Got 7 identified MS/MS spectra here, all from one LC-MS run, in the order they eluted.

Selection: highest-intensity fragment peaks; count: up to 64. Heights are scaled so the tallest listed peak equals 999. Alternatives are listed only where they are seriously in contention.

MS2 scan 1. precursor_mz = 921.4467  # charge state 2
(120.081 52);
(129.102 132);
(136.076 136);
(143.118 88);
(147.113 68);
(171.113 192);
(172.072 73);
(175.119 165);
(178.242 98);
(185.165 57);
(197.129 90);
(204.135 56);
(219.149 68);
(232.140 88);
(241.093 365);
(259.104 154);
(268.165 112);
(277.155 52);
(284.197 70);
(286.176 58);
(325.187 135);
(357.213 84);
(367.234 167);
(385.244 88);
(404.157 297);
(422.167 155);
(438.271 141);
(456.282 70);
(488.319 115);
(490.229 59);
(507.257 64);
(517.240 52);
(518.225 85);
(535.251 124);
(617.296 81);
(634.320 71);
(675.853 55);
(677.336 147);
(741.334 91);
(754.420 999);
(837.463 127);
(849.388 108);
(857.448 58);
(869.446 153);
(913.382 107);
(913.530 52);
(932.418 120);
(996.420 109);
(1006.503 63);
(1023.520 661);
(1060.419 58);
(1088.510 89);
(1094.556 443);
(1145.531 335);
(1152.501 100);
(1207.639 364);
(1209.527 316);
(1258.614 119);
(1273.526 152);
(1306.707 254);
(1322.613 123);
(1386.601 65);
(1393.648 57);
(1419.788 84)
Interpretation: AVLTALGGVM[Oxidation]GDYM[Oxidation]AQGR (confidence 99%)
Modifications: oxidation on M10 and oxidation on M14; Monoisotopic mass: 1840.8812 Da; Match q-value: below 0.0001; Observed mass: 1840.879 Da
Ion assignments:
(120.081 52) = n/a;
(129.102 132) = n/a;
(136.076 136) = imm Y;
(143.118 88) = a2;
(147.113 68) = n/a;
(171.113 192) = b2;
(172.072 73) = n/a;
(175.119 165) = y1;
(178.242 98) = n/a;
(185.165 57) = n/a;
(197.129 90) = n/a;
(204.135 56) = n/a;
(219.149 68) = n/a;
(232.140 88) = y2;
(241.093 365) = n/a;
(259.104 154) = n/a;
(268.165 112) = n/a;
(277.155 52) = n/a;
(284.197 70) = b3;
(286.176 58) = n/a;
(325.187 135) = n/a;
(357.213 84) = n/a;
(367.234 167) = b4-H2O;
(385.244 88) = b4;
(404.157 297) = n/a;
(422.167 155) = n/a;
(438.271 141) = b5-H2O;
(456.282 70) = b5;
(488.319 115) = n/a;
(490.229 59) = n/a;
(507.257 64) = n/a;
(517.240 52) = n/a;
(518.225 85) = n/a;
(535.251 124) = n/a;
(617.296 81) = n/a;
(634.320 71) = n/a;
(675.853 55) = n/a;
(677.336 147) = y6-CH4SO;
(741.334 91) = y6;
(754.420 999) = n/a;
(837.463 127) = n/a;
(849.388 108) = y8-CH4SO;
(857.448 58) = n/a;
(869.446 153) = n/a;
(913.382 107) = y8;
(913.530 52) = n/a;
(932.418 120) = n/a;
(996.420 109) = y9-CH4SO;
(1006.503 63) = n/a;
(1023.520 661) = n/a;
(1060.419 58) = y9;
(1088.510 89) = n/a;
(1094.556 443) = n/a;
(1145.531 335) = n/a;
(1152.501 100) = n/a;
(1207.639 364) = n/a;
(1209.527 316) = y12-CH4SO;
(1258.614 119) = n/a;
(1273.526 152) = y12;
(1306.707 254) = n/a;
(1322.613 123) = y13-CH4SO;
(1386.601 65) = y13;
(1393.648 57) = b14-H2O;
(1419.788 84) = n/a
Probably co-isolated: NGSYIVIAPGDHELTVR (2+), giving 172.072 = b2; 259.104 = b3; 422.167 = b4; 488.319 = y4; 535.251 = b5; 634.320 = b6; 754.420 = y6; 869.446 = y7; 1023.520 = y9; 1094.556 = y10; 1207.639 = y11; 1306.707 = y12; 1419.788 = y13

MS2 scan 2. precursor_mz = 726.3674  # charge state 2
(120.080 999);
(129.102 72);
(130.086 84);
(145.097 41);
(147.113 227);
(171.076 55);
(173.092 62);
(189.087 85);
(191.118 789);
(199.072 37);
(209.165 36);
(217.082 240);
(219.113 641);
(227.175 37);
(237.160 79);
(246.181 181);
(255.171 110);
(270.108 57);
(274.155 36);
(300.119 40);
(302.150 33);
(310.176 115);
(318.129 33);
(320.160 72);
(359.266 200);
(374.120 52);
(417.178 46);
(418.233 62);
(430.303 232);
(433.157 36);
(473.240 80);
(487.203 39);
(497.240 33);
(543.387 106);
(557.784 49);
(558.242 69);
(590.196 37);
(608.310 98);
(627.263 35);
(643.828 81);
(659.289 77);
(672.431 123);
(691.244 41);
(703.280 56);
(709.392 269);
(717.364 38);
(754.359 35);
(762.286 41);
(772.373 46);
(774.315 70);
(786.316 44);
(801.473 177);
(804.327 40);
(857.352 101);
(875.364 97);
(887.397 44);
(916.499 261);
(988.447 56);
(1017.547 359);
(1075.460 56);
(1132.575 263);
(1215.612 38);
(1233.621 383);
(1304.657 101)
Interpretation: FATDTDEELALVK (confidence 99%)
Modifications: none; Monoisotopic mass: 1450.7191 Da; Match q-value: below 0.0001; Protein match: Formate--tetrahydrofolate ligase (fhs, A0A2D3NBK1); Protein positions: 380-392; Species: Prevotella intermedia; Observed mass: 1450.720 Da
Ion assignments:
(120.080 999) = imm F;
(129.102 72) = y1-H2O;
(130.086 84) = y1-NH3;
(145.097 41) = int. AT-CO;
(147.113 227) = y1;
(171.076 55) = n/a;
(173.092 62) = int. AT;
(189.087 85) = int. TD-CO;
(191.118 789) = a2;
(199.072 37) = int. TD-H2O;
(209.165 36) = n/a;
(217.082 240) = int. TD;
(219.113 641) = b2;
(227.175 37) = n/a;
(237.160 79) = n/a;
(246.181 181) = y2;
(255.171 110) = n/a;
(270.108 57) = n/a;
(274.155 36) = n/a;
(300.119 40) = int. TDT-H2O;
(302.150 33) = b3-H2O;
(310.176 115) = n/a;
(318.129 33) = int. TDT;
(320.160 72) = b3;
(359.266 200) = y3;
(374.120 52) = int. DEE;
(417.178 46) = b4-H2O;
(418.233 62) = n/a;
(430.303 232) = y4;
(433.157 36) = int. TDTD;
(473.240 80) = n/a;
(487.203 39) = int. DEEL;
(497.240 33) = n/a;
(543.387 106) = y5;
(557.784 49) = y10-H2O++;
(558.242 69) = n/a;
(590.196 37) = n/a;
(608.310 98) = y11-H2O++;
(627.263 35) = n/a;
(643.828 81) = y12-H2O++;
(659.289 77) = n/a;
(672.431 123) = y6;
(691.244 41) = n/a;
(703.280 56) = n/a;
(709.392 269) = n/a;
(717.364 38) = p-H2O++;
(754.359 35) = n/a;
(762.286 41) = n/a;
(772.373 46) = n/a;
(774.315 70) = n/a;
(786.316 44) = n/a;
(801.473 177) = y7;
(804.327 40) = n/a;
(857.352 101) = n/a;
(875.364 97) = n/a;
(887.397 44) = n/a;
(916.499 261) = y8;
(988.447 56) = n/a;
(1017.547 359) = y9;
(1075.460 56) = b10-H2O;
(1132.575 263) = y10;
(1215.612 38) = y11-H2O;
(1233.621 383) = y11;
(1304.657 101) = y12

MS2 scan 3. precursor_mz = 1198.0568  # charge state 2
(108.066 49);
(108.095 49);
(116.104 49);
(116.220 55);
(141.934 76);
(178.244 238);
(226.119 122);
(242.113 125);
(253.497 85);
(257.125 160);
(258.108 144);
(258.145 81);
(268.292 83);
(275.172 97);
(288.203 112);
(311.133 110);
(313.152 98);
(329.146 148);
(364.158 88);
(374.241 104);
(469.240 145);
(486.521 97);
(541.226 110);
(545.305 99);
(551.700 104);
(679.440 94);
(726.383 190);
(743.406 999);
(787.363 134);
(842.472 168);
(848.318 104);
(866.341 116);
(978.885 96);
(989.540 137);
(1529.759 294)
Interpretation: SGVTFENMPQEADFVPTGNVQK (confidence 90%)
Modifications: none; Monoisotopic mass: 2394.1162 Da; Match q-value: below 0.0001; Protein match: Uncharacterized protein (CLI71_01770, A0A2A6EIA8); Protein positions: 54-75; Species: Prevotella intermedia; Observed mass: 2394.099 Da
Ion assignments:
(108.066 49) = n/a;
(108.095 49) = n/a;
(116.104 49) = n/a;
(116.220 55) = n/a;
(141.934 76) = n/a;
(178.244 238) = n/a;
(226.119 122) = b3-H2O;
(242.113 125) = n/a;
(253.497 85) = n/a;
(257.125 160) = n/a;
(258.108 144) = int. QE;
(258.145 81) = y2-NH3;
(268.292 83) = n/a;
(275.172 97) = y2;
(288.203 112) = n/a;
(311.133 110) = int. QEA-H2O;
(313.152 98) = n/a;
(329.146 148) = int. QEA;
(364.158 88) = n/a;
(374.241 104) = y3;
(469.240 145) = int. PTGNV;
(486.521 97) = n/a;
(541.226 110) = int. PQEAD;
(545.305 99) = y5;
(551.700 104) = n/a;
(679.440 94) = n/a;
(726.383 190) = y7-NH3;
(743.406 999) = y7;
(787.363 134) = n/a;
(842.472 168) = y8;
(848.318 104) = n/a;
(866.341 116) = n/a;
(978.885 96) = n/a;
(989.540 137) = y9;
(1529.759 294) = y14

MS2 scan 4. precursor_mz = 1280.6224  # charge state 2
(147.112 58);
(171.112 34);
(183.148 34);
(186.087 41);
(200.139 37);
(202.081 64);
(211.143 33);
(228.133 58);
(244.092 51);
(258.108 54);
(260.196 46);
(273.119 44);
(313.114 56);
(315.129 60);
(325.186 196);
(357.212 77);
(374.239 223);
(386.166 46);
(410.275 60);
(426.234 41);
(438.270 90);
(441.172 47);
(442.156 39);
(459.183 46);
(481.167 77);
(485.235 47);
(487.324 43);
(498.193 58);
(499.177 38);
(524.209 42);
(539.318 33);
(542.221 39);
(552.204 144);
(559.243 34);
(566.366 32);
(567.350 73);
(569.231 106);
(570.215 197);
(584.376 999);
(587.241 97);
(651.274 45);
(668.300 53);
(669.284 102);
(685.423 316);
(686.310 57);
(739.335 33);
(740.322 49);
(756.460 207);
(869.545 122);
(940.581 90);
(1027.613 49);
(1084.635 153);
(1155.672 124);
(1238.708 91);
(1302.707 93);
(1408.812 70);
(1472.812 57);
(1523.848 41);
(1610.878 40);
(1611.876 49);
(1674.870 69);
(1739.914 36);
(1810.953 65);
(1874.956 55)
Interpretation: SNAGEGAVAESDGIM[Oxidation]AGSALATPINLK (confidence 90%)
Modifications: oxidation on M15; Monoisotopic mass: 2559.2486 Da; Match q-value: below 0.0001; Observed mass: 2559.230 Da
Ion assignments:
(147.112 58) = y1;
(171.112 34) = int. AV;
(183.148 34) = int. PI-CO;
(186.087 41) = int. NA;
(200.139 37) = int. IN-CO;
(202.081 64) = b2;
(211.143 33) = int. PI;
(228.133 58) = int. IN;
(244.092 51) = int. GEG;
(258.108 54) = int. AGE;
(260.196 46) = y2;
(273.119 44) = b3;
(313.114 56) = b4-NH3;
(315.129 60) = int. AGEG;
(325.186 196) = int. PIN;
(357.212 77) = y3-NH3;
(374.239 223) = y3;
(386.166 46) = n/a;
(410.275 60) = n/a;
(426.234 41) = int. TPIN;
(438.270 90) = int. PINL;
(441.172 47) = b5-H2O;
(442.156 39) = b5-NH3;
(459.183 46) = b5;
(481.167 77) = n/a;
(485.235 47) = n/a;
(487.324 43) = y4;
(498.193 58) = b6-H2O;
(499.177 38) = b6-NH3;
(524.209 42) = n/a;
(539.318 33) = n/a;
(542.221 39) = n/a;
(552.204 144) = n/a;
(559.243 34) = a7;
(566.366 32) = n/a;
(567.350 73) = y5-NH3;
(569.231 106) = b7-H2O;
(570.215 197) = b7-NH3;
(584.376 999) = y5;
(587.241 97) = b7;
(651.274 45) = n/a;
(668.300 53) = b8-H2O;
(669.284 102) = b8-NH3;
(685.423 316) = y6;
(686.310 57) = b8;
(739.335 33) = b9-H2O;
(740.322 49) = b9-NH3;
(756.460 207) = y7;
(869.545 122) = y8;
(940.581 90) = y9;
(1027.613 49) = y10;
(1084.635 153) = y11;
(1155.672 124) = y12;
(1238.708 91) = y13-CH4SO;
(1302.707 93) = y13;
(1408.812 70) = y15-CH4SO;
(1472.812 57) = y15;
(1523.848 41) = y16-CH4SO;
(1610.878 40) = y17-CH4SO;
(1611.876 49) = y17-CH4SO iso1;
(1674.870 69) = y17;
(1739.914 36) = y18-CH4SO;
(1810.953 65) = y19-CH4SO;
(1874.956 55) = y19

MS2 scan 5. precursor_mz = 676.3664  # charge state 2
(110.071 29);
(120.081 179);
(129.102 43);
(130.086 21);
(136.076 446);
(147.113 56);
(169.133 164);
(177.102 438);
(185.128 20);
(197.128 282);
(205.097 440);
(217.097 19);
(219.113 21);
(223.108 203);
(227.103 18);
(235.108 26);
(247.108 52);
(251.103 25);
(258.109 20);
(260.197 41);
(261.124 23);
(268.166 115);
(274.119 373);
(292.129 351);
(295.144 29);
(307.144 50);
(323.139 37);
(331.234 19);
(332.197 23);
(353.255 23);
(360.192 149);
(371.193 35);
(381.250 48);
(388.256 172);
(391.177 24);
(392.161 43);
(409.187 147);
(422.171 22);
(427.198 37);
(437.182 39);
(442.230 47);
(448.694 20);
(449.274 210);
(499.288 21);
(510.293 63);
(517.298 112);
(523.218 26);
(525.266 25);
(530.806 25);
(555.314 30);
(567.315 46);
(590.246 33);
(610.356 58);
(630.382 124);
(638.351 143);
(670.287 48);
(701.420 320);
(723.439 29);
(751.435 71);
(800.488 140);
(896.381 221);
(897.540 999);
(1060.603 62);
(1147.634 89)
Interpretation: GFSYPVALEGALK (confidence 99%)
Modifications: none; Monoisotopic mass: 1350.7184 Da; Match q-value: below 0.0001; Protein match: Glutamine--fructose-6-phosphate aminotransferase [isomerizing] (glmS, A0A1P8JKJ2); Protein positions: 480-492; Species: Prevotella intermedia; Observed mass: 1350.718 Da
Ion assignments:
(110.071 29) = n/a;
(120.081 179) = imm F;
(129.102 43) = y1-H2O;
(130.086 21) = y1-NH3;
(136.076 446) = imm Y;
(147.113 56) = y1;
(169.133 164) = int. PV-CO;
(177.102 438) = a2;
(185.128 20) = int. AL;
(197.128 282) = int. PV;
(205.097 440) = b2;
(217.097 19) = int. FS-H2O;
(219.113 21) = n/a;
(223.108 203) = int. SY-CO;
(227.103 18) = n/a;
(235.108 26) = int. FS;
(247.108 52) = n/a;
(251.103 25) = int. SY;
(258.109 20) = int. EGA;
(260.197 41) = y2;
(261.124 23) = int. YP;
(268.166 115) = int. PVA;
(274.119 373) = b3-H2O;
(292.129 351) = b3;
(295.144 29) = n/a;
(307.144 50) = n/a;
(323.139 37) = n/a;
(331.234 19) = y3;
(332.197 23) = n/a;
(353.255 23) = n/a;
(360.192 149) = int. YPV;
(371.193 35) = int. ALEG;
(381.250 48) = int. PVAL;
(388.256 172) = y4;
(391.177 24) = n/a;
(392.161 43) = n/a;
(409.187 147) = n/a;
(422.171 22) = n/a;
(427.198 37) = n/a;
(437.182 39) = b4-H2O;
(442.230 47) = n/a;
(448.694 20) = n/a;
(449.274 210) = y9++;
(499.288 21) = y5-H2O;
(510.293 63) = int. PVALE;
(517.298 112) = y5;
(523.218 26) = n/a;
(525.266 25) = n/a;
(530.806 25) = y10++;
(555.314 30) = n/a;
(567.315 46) = int. PVALEG;
(590.246 33) = n/a;
(610.356 58) = n/a;
(630.382 124) = y6;
(638.351 143) = n/a;
(670.287 48) = n/a;
(701.420 320) = y7;
(723.439 29) = n/a;
(751.435 71) = n/a;
(800.488 140) = y8;
(896.381 221) = n/a;
(897.540 999) = y9;
(1060.603 62) = y10;
(1147.634 89) = y11

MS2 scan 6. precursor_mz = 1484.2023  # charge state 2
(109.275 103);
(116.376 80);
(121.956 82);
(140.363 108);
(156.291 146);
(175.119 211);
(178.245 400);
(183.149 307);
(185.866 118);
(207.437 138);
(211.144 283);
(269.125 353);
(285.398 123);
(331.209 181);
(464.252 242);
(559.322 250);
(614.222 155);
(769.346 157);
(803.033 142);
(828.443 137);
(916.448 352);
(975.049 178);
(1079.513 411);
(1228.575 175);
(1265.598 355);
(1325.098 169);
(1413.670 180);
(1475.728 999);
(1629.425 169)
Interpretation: GNPIVFTNGDNDTFPLWYNQDVEGVR (confidence 90%)
Modifications: none; Monoisotopic mass: 2966.3835 Da; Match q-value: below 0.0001; Observed mass: 2966.390 Da
Ion assignments:
(109.275 103) = n/a;
(116.376 80) = n/a;
(121.956 82) = n/a;
(140.363 108) = n/a;
(156.291 146) = n/a;
(175.119 211) = y1;
(178.245 400) = n/a;
(183.149 307) = int. PI-CO;
(185.866 118) = n/a;
(207.437 138) = n/a;
(211.144 283) = int. PI;
(269.125 353) = b3;
(285.398 123) = n/a;
(331.209 181) = y3;
(464.252 242) = b5-NH3;
(559.322 250) = y5;
(614.222 155) = n/a;
(769.346 157) = n/a;
(803.033 142) = n/a;
(828.443 137) = n/a;
(916.448 352) = y8;
(975.049 178) = n/a;
(1079.513 411) = y9;
(1228.575 175) = n/a;
(1265.598 355) = y10;
(1325.098 169) = n/a;
(1413.670 180) = n/a;
(1475.728 999) = y12;
(1629.425 169) = n/a

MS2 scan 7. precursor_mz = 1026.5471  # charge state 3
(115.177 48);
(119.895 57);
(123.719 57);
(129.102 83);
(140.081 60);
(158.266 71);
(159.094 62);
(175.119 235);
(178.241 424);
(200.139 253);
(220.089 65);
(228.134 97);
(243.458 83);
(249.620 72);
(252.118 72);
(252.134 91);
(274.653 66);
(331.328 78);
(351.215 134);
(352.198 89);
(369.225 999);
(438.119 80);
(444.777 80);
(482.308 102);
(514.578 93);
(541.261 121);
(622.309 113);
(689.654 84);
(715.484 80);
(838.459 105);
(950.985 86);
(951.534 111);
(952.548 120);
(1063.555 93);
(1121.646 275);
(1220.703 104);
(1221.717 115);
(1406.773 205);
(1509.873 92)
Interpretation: NIPTAEAAKDFEVTALGEVGLLNNQIPPR (confidence 90%)
Modifications: none; Monoisotopic mass: 3076.6193 Da; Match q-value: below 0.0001; Observed mass: 3076.619 Da
Ion assignments:
(115.177 48) = n/a;
(119.895 57) = n/a;
(123.719 57) = n/a;
(129.102 83) = n/a;
(140.081 60) = n/a;
(158.266 71) = n/a;
(159.094 62) = n/a;
(175.119 235) = y1;
(178.241 424) = n/a;
(200.139 253) = a2;
(220.089 65) = n/a;
(228.134 97) = b2;
(243.458 83) = n/a;
(249.620 72) = n/a;
(252.118 72) = n/a;
(252.134 91) = n/a;
(274.653 66) = n/a;
(331.328 78) = n/a;
(351.215 134) = y3-H2O;
(352.198 89) = y3-NH3;
(369.225 999) = y3;
(438.119 80) = n/a;
(444.777 80) = n/a;
(482.308 102) = y4;
(514.578 93) = n/a;
(541.261 121) = int. PTAEAA;
(622.309 113) = n/a;
(689.654 84) = n/a;
(715.484 80) = n/a;
(838.459 105) = y7;
(950.985 86) = n/a;
(951.534 111) = y8;
(952.548 120) = n/a;
(1063.555 93) = n/a;
(1121.646 275) = y10;
(1220.703 104) = y11;
(1221.717 115) = n/a;
(1406.773 205) = y13;
(1509.873 92) = n/a

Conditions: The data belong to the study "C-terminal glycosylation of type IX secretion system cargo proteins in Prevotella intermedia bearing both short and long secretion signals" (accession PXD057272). The sample under study is from Prevotella intermedia ATCC 25611 = DSM 20706. Recorded for this sample: strain: ATCC 25611; medium: brain-heart infusion and tryptic soy broth with hemin, vitamin K and cysteine; time: 24 h growth. Protease for the digest: trypsin. Note that the instrument was Orbitrap Fusion Lumos.